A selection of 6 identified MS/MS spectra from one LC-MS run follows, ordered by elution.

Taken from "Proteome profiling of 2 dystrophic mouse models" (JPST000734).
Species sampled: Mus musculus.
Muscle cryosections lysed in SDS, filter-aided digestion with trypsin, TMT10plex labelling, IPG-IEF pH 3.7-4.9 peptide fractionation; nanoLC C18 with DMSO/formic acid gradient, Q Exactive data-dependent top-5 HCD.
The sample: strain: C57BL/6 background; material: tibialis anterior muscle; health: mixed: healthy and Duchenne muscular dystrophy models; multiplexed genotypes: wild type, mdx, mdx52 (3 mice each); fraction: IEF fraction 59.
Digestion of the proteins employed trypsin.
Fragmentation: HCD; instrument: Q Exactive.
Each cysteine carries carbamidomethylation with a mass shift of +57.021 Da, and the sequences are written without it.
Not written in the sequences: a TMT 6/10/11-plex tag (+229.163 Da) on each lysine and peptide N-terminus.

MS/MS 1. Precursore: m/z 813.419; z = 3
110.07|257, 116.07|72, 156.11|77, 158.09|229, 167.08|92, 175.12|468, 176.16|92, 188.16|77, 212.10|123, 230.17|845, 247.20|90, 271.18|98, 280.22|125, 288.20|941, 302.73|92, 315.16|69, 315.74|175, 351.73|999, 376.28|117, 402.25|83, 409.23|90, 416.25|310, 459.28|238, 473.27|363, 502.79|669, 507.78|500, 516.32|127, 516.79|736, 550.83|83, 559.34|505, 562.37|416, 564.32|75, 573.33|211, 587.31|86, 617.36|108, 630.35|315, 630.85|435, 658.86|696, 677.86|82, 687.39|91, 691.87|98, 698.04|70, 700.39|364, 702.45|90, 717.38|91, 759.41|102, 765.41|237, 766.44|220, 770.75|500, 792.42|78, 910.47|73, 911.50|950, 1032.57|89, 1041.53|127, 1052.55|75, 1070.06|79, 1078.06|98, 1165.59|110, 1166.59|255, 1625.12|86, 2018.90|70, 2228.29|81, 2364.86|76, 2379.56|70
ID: KDENSINGM(ox)PNM(ox)TVELR (99%)
Mods: oxidation on M9 and oxidation on M12
Calculated monoisotopic mass: 2437.2347 Da
Share of listed intensity explained: 57%
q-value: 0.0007
From protein: Glycogen debranching enzyme (Agl, F8VPN4)
Position in protein: 791-807
Order not shown by the fragments: K1-D2, M9-M12, V14-E15
Fragment annotation: y1-NH3 = 158.09, y1 = 175.12, int. PN = 212.10, cleaved tag = 230.17, y2-NH3 = 271.18, y2 = 288.20, int. NSI = 315.16, b2(2+) = 351.73, b3(2+) = 416.25, b4(2+) = 473.27, b5-H2O(2+) = 507.78, y4 = 516.32, b5(2+) = 516.79, b6-H2O(2+) = 564.32, b6(2+) = 573.33, y5 = 617.36, b7(2+) = 630.35, b7(2+)+i = 630.85, b8(2+) = 658.86, b2 = 702.45, y8-CH4SO = 911.50, b5 = 1032.57

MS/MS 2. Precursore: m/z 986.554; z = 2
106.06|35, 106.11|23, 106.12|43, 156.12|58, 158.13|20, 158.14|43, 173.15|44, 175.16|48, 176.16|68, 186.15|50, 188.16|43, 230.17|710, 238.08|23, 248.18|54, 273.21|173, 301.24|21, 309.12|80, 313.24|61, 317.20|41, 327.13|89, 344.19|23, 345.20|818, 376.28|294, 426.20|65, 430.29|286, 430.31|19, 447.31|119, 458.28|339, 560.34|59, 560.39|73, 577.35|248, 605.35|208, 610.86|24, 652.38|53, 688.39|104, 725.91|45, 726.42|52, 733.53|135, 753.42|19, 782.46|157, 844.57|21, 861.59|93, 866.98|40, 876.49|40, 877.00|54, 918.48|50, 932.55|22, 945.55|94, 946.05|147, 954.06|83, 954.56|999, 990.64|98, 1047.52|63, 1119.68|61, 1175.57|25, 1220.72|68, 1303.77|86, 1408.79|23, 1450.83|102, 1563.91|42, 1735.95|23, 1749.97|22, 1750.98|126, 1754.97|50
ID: DIFM(ox)TEEQKK (99%)
Mods: oxidation on M4
Calculated monoisotopic mass: 1971.0955 Da
Share of listed intensity explained: 67%
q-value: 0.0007
Order not shown by the fragments: none
Fragment annotation: cleaved tag = 230.17, a1 = 317.20, b1 = 345.20, y1 = 376.28, a2 = 430.29, b2 = 458.28, y5(2+) = 560.34, a3 = 577.35, b3 = 605.35, y6(2+) = 610.86, b4-CH4SO = 688.39, y2 = 733.53, y3-NH3 = 844.57, y3 = 861.59, b6-CH4SO = 918.48, precursor-CH4SO(2+) = 954.56, y4 = 990.64, b7-CH4SO = 1047.52, y5 = 1119.68, b8-CH4SO = 1175.57, y6 = 1220.72, y8-CH4SO = 1450.83, y9-CH4SO = 1563.91

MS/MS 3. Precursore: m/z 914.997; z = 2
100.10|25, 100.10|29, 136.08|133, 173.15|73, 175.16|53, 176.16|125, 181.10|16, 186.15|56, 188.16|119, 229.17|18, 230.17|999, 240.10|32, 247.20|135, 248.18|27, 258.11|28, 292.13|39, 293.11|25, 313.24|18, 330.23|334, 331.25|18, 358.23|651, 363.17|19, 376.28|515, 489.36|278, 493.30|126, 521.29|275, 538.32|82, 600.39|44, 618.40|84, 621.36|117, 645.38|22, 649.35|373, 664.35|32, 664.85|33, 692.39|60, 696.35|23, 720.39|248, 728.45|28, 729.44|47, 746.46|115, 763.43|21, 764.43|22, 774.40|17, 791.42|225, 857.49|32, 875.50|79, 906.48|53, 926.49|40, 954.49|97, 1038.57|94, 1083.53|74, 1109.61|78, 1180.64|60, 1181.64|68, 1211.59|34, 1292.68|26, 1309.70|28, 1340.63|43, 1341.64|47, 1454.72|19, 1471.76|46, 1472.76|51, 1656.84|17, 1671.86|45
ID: QYQAAYEQELK (99%)
Mods: only the fixed ones
Calculated monoisotopic mass: 1827.9773 Da
Share of listed intensity explained: 84%
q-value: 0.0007
From protein: Annexin A3 (Anxa3, O35639)
Position in protein: 59-69
Order not shown by the fragments: none
Fragment annotation: Imm-Y = 136.08, cleaved tag = 230.17, int. EQ-H2O = 240.10, int. EQ = 258.11, int. YQ = 292.13, int. YE = 293.11, a1 = 330.23, b1 = 358.23, int. YQA = 363.17, y1 = 376.28, y2 = 489.36, a2 = 493.30, b2 = 521.29, y3-H2O = 600.39, y3 = 618.40, a3 = 621.36, b3 = 649.35, a4 = 692.39, b4 = 720.39, y4-H2O = 728.45, y4-NH3 = 729.44, y4 = 746.46, a5 = 763.43, b5-NH3 = 774.40, b5 = 791.42, y5-H2O = 857.49, y5 = 875.50, precursor-NH3(2+) = 906.48, a6 = 926.49, b6 = 954.49, y6 = 1038.57, b7 = 1083.53, y7 = 1109.61, y8 = 1180.64, y8+i = 1181.64, b8 = 1211.59, b9 = 1340.63, b9+i = 1341.64, y10 = 1471.76, y10+i = 1472.76

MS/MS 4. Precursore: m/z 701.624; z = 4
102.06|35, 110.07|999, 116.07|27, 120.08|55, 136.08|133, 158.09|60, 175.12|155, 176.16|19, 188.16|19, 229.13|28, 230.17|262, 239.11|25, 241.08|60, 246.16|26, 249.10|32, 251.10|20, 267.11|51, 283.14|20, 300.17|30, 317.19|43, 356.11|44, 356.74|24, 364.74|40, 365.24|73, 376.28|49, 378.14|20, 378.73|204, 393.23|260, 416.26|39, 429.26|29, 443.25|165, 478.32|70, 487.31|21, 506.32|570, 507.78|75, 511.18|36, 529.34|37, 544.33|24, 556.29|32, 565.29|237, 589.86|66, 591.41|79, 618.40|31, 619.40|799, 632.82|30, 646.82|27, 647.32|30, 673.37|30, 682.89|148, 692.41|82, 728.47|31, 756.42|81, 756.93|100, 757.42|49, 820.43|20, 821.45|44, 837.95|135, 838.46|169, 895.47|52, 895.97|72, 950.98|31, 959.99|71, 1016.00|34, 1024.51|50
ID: YLLHEEDYFGEKEYLVAAR (99%)
Mods: only the fixed ones
Calculated monoisotopic mass: 2802.4634 Da
Share of listed intensity explained: 92%
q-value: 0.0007
From protein: Dihydroxyacetone phosphate acyltransferase (Gnpat, P98192)
Position in protein: 585-603
Order not shown by the fragments: G10-E11
Fragment annotation: Imm-E = 102.06, Imm-H = 110.07, Imm-F = 120.08, Imm-Y = 136.08, y1-NH3 = 158.09, y1 = 175.12, y2-NH3 = 229.13, cleaved tag = 230.17, int. HE-CO = 239.11, y2 = 246.16, int. HE-H2O = 249.10, int. HE = 267.11, y3-NH3 = 300.17, y3 = 317.19, a1 = 365.24, b4(2+) = 378.73, b1 = 393.23, y4 = 416.26, b5(2+) = 443.25, a2 = 478.32, int. EK = 487.31, b2 = 506.32, b6(2+) = 507.78, int. HEED = 511.18, y5 = 529.34, int. GEK = 544.33, b7-H2O(2+) = 556.29, b7(2+) = 565.29, y8(2+) = 589.86, a3 = 591.41, b3 = 619.40, b8(2+) = 646.82, b8(2+)+i = 647.32, int. GEKE = 673.37, y10(2+) = 682.89, y6 = 692.41, y11(2+) = 756.42, y11(2+)+i = 756.93, y7 = 821.45, y12(2+) = 837.95, y12(2+)+i = 838.46, y13(2+) = 895.47, y13(2+)+i = 895.97, y14-H2O(2+) = 950.98, y14(2+) = 959.99, y15-NH3(2+) = 1016.00, y15(2+) = 1024.51

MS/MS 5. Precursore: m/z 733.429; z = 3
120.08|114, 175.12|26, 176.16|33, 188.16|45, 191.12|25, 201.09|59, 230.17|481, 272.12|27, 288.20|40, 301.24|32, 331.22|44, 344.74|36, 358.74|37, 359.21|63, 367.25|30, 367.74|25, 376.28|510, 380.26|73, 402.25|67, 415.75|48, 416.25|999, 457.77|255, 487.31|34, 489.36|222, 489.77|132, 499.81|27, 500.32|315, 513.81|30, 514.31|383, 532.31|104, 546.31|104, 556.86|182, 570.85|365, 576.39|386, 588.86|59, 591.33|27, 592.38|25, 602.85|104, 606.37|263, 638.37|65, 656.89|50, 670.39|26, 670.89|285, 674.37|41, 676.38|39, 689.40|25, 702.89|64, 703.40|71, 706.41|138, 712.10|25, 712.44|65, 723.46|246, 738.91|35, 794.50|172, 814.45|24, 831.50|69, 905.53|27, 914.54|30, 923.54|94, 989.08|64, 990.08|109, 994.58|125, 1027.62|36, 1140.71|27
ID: EKDM(ox)LLAEAFSLK (99%)
Mods: oxidation on M4
Calculated monoisotopic mass: 2197.2637 Da
Share of listed intensity explained: 56%
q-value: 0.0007
From protein: Unconventional myosin-XVIIIa (Myo18a, Q9JMH9)
Position in protein: 1483-1495
Order not shown by the fragments: none
Fragment annotation: Imm-F = 120.08, int. AE = 201.09, cleaved tag = 230.17, int. AEA = 272.12, a1 = 331.22, b2(2+) = 358.74, b1 = 359.21, y1 = 376.28, b3(2+) = 416.25, y2 = 489.36, b4(2+) = 489.77, b5(2+) = 546.31, y3 = 576.39, b6(2+) = 602.85, b7(2+) = 638.37, b8(2+) = 702.89, b8(2+)+i = 703.40, precursor-CH4SO(3+) = 712.10, y4 = 723.46, y5 = 794.50, b3 = 831.50, y6-H2O = 905.53, b4-CH4SO = 914.54, y6 = 923.54, y7 = 994.58, b5-CH4SO = 1027.62, b6-CH4SO = 1140.71

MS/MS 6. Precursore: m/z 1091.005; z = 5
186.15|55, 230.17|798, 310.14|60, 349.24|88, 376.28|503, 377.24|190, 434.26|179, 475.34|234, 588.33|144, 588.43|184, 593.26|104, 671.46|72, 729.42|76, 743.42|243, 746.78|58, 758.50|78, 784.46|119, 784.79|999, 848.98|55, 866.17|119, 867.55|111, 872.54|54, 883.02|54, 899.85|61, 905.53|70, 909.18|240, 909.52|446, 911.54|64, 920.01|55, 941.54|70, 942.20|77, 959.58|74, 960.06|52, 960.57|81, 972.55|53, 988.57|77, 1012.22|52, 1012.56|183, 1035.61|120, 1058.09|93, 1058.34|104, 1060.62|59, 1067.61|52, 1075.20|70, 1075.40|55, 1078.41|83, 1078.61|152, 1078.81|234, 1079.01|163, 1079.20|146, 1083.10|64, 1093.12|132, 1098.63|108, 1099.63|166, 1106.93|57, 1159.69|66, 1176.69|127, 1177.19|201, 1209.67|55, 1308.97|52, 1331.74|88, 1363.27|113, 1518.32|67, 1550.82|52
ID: FGPGPPCVSKPLLAKDPFEPPDAPDKPIVEDVTSNSM(ox)LVK (90%)
Mods: oxidation on M37
Calculated monoisotopic mass: 5449.9895 Da
Share of listed intensity explained: 68%
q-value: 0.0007
From protein: Titin (Ttn, A2ASS6)
Position in protein: 16672-16711
Order not shown by the fragments: P3-G4, P5-K10, P11-D16, P17-F18, P21-D22, A23-D25, K26-M37
Fragment annotation: cleaved tag = 230.17, int. PPD = 310.14, a1 = 349.24, y1 = 376.28, b1 = 377.24, b2 = 434.26, y2 = 475.34, b4 = 588.33, y3 = 588.43, int. PPDAPD = 593.26, y4-CH4SO = 671.46, b10(2+) = 743.42, y5-CH4SO = 758.50, b16(3+) = 784.79, b18(3+) = 866.17, int. PLLAKD = 867.55, y6-CH4SO = 872.54, b19(3+) = 909.18, b19(3+)+i = 909.52, b20(3+) = 941.54, y7-CH4SO = 959.58, y7-CH4SO+i = 960.57, b22(3+) = 1012.22, b22(3+)+i = 1012.56, y15-CH4SO(2+) = 1035.61, y8-CH4SO = 1060.62, y15(2+) = 1067.61, y9-CH4SO = 1159.69, b16(2+) = 1176.69, b16(2+)+i = 1177.19, b19(2+) = 1363.27